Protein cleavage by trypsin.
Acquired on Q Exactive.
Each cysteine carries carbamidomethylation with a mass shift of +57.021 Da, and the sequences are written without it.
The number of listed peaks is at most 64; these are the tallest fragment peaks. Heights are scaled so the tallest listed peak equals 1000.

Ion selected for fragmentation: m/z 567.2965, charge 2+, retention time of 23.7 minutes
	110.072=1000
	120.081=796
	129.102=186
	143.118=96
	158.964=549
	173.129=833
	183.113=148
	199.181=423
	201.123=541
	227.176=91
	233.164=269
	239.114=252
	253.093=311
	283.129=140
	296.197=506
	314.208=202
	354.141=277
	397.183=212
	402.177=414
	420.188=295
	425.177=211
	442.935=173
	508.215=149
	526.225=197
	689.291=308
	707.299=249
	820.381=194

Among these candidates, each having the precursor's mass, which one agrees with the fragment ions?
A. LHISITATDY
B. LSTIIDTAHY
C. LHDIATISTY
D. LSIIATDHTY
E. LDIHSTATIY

D. How many b and y ions does each candidate match? 0 for A, 1 for B, 1 for C, 6 for D and 0 for E.

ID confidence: 0.99
Ions assigned: 110.072 immonium H, 173.129 a2, 183.113 b2-H2O, 199.181 int II-CO, 201.123 b2, 227.176 int II, 239.114 int HT, 253.093 int DH, 283.129 y2, 296.197 b3-H2O, 314.208 b3, 354.141 int TDH, 402.177 y3-H2O, 420.188 y3, 425.177 int ATDH, 689.291 y6-H2O, 707.299 y6, 820.381 y7